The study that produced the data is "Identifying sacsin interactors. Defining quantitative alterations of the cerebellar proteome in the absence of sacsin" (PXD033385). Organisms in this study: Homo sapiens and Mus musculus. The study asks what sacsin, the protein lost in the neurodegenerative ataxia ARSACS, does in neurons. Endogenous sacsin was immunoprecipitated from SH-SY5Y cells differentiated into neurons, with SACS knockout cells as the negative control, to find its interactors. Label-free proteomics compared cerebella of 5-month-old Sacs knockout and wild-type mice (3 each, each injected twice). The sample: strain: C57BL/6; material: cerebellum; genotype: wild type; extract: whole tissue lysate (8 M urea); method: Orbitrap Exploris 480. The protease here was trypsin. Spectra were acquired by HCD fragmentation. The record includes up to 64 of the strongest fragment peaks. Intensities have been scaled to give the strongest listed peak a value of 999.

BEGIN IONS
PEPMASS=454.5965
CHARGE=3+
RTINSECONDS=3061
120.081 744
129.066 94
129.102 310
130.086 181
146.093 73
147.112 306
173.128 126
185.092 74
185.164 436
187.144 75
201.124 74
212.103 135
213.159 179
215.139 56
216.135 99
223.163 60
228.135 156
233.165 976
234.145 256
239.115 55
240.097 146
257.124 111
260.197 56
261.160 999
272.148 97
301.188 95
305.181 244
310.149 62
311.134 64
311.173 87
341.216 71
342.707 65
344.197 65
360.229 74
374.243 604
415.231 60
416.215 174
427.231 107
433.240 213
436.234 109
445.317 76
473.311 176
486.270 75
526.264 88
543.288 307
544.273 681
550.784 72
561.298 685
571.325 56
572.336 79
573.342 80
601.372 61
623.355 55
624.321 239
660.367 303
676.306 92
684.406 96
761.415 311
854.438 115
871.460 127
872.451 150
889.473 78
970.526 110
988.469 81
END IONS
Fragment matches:
imm F 120.081
y1-H2O 129.102
y1-NH3 130.086
y1 147.112
internal TV-CO 173.128
internal LV-CO 185.164
internal TV 201.124
internal LV 213.159
y2-H2O 216.135
internal VQ 228.135
a2 233.165
y2 234.145
internal QQ 257.124
b2 261.160
y5-H2O++ 272.148
y3 305.181
internal LVQ 341.216
internal FLV 360.229
b3 374.243
y4-H2O 415.231
y4-NH3 416.215
internal VQQA 427.231
y4 433.240
y8-H2O++ 436.234
a4 445.317
b4 473.311
y5-H2O 543.288
y5-NH3 544.273
y5 561.298
b5 601.372
y6 660.367
b6-H2O 684.406
y7 761.415
y8-H2O 871.460
y8-NH3 872.451
y8 889.473
y9-H2O 970.526
Leading candidate: LFLVQTVQQASK
How sure: firm, 99%
Modifications: none; Formula: C62H104N16O18; Monoisotopic mass: 1360.7715 Da; Precursor error: -2.8 ppm; Matched intensity: 81%; Bond coverage: 10 of 11; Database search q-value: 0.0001; Observed mass: 1360.768 Da